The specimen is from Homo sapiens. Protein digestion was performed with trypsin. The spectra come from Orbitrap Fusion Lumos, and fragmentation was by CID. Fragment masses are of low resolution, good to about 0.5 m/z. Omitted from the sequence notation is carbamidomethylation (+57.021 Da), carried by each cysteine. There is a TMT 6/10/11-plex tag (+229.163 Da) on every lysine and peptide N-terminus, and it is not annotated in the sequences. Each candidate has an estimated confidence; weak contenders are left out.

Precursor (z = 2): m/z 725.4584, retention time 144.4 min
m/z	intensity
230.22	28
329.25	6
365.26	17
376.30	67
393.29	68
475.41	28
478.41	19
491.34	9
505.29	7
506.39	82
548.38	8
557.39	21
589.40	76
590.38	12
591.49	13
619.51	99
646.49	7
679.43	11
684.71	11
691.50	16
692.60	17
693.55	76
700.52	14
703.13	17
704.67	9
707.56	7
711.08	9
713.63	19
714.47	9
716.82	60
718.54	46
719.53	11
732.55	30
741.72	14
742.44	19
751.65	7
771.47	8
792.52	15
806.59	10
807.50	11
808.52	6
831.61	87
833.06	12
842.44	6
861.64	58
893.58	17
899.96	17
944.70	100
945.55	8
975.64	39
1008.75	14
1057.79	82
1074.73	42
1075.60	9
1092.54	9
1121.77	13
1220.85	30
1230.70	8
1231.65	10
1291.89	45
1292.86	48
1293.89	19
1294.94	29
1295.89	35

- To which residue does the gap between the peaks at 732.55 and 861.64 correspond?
  The gap equals 129.09 and corresponds to glutamate (E), which has a residue mass of 129.04.

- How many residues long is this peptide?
  Peptide length = 8 residues.

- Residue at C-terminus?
  K, lysine.

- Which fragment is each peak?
  365.26 a1
376.30 y1
393.29 b1
475.41 y2
478.41 a2
506.39 b2
589.40 y3
590.38 y3 iso1
591.49 a3
619.51 b3
700.52 y4-H2O
716.82 precursor-H2O(2+)
718.54 y4
719.53 y4 iso1
732.55 b4
831.61 y5
861.64 b5
944.70 y6
945.55 y6 iso1
975.64 b6
1057.79 y7
1074.73 b7
1075.60 b7 iso1

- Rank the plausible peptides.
  YILLENVK
Confidence: 99%